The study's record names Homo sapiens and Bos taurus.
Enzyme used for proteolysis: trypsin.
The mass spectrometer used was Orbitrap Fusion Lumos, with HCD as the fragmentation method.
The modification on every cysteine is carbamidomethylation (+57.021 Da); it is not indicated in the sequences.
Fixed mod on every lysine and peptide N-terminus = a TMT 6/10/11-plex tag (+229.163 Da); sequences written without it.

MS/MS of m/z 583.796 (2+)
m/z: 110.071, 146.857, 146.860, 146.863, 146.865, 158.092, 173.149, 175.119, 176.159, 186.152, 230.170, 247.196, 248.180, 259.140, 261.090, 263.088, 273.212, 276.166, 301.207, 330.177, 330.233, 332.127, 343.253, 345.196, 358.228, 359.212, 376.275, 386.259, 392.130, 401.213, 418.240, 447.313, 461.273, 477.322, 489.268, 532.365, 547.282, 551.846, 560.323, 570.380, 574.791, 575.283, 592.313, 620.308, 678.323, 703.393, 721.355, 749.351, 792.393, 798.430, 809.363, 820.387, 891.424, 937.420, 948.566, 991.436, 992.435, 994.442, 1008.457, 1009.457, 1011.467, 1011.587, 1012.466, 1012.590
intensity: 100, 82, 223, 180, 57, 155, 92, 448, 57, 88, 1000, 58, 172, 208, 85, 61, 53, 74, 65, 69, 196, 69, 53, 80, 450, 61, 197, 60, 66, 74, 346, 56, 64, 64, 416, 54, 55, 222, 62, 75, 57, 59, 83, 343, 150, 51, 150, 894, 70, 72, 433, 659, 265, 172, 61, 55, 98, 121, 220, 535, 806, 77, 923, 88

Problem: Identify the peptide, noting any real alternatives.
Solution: QMMEAATR, probability 99%

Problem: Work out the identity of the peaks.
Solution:
158.092  y1-NH3
175.119  y1
230.170  tag ion
259.140  y2-NH3
261.090  ME internal
263.088  MM internal
276.166  y2
330.177  y3-NH3
330.233  a1
332.127  MEA internal
358.228  b1
392.130  MME internal
401.213  y4-NH3
418.240  y4
461.273  a2
489.268  b2
547.282  y5
574.791  prec-H2O++
575.283  prec-NH3++
592.313  a3
620.308  b3
678.323  y6
721.355  a4
749.351  b4
792.393  a5
809.363  y7
820.387  b5
891.424  b6

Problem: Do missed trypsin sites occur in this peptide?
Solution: None.

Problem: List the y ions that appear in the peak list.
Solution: y1, y2, y4, y5, y6 and y7.

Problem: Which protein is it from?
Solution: U4/U6 small nuclear ribonucleoprotein Prp3 (PRPF3, O43395, Homo sapiens), residues 144 to 151; the same sequence is also encoded elsewhere (other genes: 1).

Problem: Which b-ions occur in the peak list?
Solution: b1, b2, b3, b4, b5 and b6.